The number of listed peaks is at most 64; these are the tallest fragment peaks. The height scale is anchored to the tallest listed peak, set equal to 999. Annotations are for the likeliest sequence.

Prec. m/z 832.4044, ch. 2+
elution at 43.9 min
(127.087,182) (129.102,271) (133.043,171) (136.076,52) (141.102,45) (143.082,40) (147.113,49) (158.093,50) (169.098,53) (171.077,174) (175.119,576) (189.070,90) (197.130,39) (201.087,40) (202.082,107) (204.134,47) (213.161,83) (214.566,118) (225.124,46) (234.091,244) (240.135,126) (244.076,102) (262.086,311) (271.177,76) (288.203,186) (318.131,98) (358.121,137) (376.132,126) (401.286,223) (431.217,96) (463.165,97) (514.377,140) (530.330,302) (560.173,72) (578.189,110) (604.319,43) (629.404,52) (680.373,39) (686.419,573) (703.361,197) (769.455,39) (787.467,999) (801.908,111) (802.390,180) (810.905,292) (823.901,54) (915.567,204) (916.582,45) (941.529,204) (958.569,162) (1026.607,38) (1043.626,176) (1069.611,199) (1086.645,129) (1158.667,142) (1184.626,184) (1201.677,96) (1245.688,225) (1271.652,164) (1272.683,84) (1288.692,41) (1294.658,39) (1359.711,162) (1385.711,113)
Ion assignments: 175.119: y1 +R; 288.203: y2 +I; 401.286: y3 +I; 530.330: y4 +E; 629.404: y5 +V; 686.419: y6 +G; 787.467: y7 +T; 958.569: y8 +K[Carbamyl]; 1288.692: y11 +SDQ; 262.086: b2 +C[Carbamidomethyl]T; 376.132: b3 +N; 463.165: b4 +S; 578.189: b5 +D; 158.093: y1-NH3; 271.177: y2-NH3; 769.455: y7-H2O; 941.529: y8-NH3; 1069.611: y9-NH3; 1184.626: y10-NH3; 1271.652: y11-NH3; 1385.711: y12-NH3; 244.076: b2-H2O; 358.121: b3-H2O; 560.173: b5-H2O; 133.043: a1; 234.091: a2; 823.901: precursor-NH3++; 202.082: NS internal
Best match: C[Carbamidomethyl]TNSDQK[Carbamyl]TGVEIIR
Estimated probability: 90%
Modifications: carbamidomethylation on C1 and carbamylation on K7
Chemical formula: C66H114N22O26S
Theoretical neutral mass: 1662.7995 Da
Precursor mass error: -3.2 ppm
Matched intensity: 59%
Backbone bonds with an ion: 12 of 13
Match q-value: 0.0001
Measured neutral mass: 1662.794 Da
Order not fixed by the main ion series: C1-T2

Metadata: Derived from Dreissena polymorpha. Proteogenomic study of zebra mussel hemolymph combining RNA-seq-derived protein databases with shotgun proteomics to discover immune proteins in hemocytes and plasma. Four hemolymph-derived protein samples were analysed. Peptides were produced with trypsin as the protease. Analysis was carried out on Q Exactive.